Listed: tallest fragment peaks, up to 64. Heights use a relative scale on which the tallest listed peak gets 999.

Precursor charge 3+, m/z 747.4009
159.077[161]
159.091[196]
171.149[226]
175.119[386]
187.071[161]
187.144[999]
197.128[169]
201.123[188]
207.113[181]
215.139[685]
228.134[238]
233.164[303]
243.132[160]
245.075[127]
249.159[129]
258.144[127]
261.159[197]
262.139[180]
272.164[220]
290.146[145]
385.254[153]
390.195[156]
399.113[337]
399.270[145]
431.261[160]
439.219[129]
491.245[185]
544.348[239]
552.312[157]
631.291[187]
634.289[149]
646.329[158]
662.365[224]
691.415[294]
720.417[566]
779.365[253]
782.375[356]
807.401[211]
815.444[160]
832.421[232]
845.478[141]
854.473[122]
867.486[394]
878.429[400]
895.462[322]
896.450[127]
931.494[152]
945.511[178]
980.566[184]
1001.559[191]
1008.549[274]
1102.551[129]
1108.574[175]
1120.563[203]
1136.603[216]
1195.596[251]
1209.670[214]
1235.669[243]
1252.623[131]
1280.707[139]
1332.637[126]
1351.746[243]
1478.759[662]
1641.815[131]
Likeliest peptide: TLITGLYPENHGVVGNSLLDK, probability 0.90
Mods: none
Elemental formula: C100H162N26O32
Calculated monoisotopic mass: 2239.1848 Da
Share of listed intensity explained: 22%
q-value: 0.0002
Species: Schistosoma mansoni
Labelled peaks: 187.144 a2, 197.128 b2-18, 215.139 b2, 262.139 y2, 634.289 internal PENHGV, 845.478 y8, 1001.559 y10, 1478.759 y14, 1641.815 y15

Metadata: Derived from Schistosoma mansoni. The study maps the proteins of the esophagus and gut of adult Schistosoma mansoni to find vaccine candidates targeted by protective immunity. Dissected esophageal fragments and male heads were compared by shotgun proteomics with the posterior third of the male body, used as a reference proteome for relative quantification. Sample details: material: male head; time: adult, 45 days after mouse infection; sex: male. Digestion enzyme: trypsin.